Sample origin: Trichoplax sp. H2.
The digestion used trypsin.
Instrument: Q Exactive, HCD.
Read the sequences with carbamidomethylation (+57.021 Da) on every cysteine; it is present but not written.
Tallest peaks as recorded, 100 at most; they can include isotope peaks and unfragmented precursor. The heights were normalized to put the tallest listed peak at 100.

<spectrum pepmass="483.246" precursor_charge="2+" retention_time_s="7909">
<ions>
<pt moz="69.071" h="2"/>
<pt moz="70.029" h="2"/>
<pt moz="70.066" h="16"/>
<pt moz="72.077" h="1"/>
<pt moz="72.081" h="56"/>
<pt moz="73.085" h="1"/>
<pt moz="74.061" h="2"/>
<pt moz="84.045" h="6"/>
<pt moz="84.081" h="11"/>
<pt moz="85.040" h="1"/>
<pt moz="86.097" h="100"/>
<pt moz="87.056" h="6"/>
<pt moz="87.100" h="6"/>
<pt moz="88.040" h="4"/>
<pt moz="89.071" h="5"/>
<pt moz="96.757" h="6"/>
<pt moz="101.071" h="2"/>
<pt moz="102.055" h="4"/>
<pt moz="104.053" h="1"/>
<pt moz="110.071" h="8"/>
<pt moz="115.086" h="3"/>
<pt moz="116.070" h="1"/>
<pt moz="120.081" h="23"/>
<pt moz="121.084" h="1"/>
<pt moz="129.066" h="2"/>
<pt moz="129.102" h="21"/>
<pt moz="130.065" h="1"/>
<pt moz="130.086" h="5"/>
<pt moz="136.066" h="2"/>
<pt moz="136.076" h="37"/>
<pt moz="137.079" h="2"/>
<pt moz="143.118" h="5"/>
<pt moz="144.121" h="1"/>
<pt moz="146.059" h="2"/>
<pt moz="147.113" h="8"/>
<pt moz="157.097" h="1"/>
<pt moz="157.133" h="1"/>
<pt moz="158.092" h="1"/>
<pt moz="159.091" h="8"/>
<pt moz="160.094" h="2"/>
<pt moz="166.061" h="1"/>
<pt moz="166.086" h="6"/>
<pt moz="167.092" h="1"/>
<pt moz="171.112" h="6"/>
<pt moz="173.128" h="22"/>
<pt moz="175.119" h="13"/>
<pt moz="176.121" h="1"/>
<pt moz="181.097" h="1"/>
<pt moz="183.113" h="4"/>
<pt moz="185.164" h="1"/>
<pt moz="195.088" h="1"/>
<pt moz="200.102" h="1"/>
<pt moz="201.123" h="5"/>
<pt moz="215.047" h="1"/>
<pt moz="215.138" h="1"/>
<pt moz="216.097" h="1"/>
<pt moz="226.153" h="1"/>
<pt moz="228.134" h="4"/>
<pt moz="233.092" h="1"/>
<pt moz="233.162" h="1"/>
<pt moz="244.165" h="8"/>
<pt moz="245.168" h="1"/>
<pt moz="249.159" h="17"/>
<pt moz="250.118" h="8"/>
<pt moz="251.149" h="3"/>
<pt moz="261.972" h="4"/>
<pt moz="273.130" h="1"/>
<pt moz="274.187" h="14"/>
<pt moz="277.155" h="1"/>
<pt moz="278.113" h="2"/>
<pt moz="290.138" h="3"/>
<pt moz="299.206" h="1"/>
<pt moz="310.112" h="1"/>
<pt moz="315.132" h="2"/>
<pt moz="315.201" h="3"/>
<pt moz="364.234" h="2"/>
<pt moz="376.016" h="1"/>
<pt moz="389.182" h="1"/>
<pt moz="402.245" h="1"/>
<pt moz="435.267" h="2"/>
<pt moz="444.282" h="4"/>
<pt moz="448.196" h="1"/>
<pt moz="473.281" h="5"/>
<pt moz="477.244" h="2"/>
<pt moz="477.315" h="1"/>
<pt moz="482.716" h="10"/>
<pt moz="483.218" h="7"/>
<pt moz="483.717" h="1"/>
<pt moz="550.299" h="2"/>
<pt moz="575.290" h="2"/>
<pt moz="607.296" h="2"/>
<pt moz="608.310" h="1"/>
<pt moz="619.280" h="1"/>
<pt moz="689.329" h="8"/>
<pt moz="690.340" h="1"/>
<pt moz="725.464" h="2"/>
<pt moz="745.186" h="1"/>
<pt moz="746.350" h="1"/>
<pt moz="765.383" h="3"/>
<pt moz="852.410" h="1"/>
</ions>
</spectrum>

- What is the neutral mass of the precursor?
  964.477 Da [(m/z − 1.00728) × 2].

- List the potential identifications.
  1) IYNWDVR (prob. 0.95)

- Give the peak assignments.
  175.119,y1+
274.187,y2+
575.290,y4+
689.329,y5+
852.410,y6+
277.155,b2+
158.092,y1-NH3+
249.159,a2+
250.118,internal YN-CO
278.113,internal YN
72.081,imm. V
86.097,imm. L/I
87.056,imm. N
88.040,imm. D
136.076,imm. Y
159.091,imm. W
73.085,imm. V M+1
87.100,imm. L/I M+1
137.079,imm. Y M+1
160.094,imm. W M+1
176.121,y1+ M+1

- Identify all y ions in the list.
  y1, y2, y4, y5 and y6.

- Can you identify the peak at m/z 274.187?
  That's y2+ at m/z 274.187, in other words the last 2 residues (VR), charge 1+.

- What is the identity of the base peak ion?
  The peak at m/z 86.097 is assigned to imm. L/I, which represents the immonium ion of leucine or isoleucine.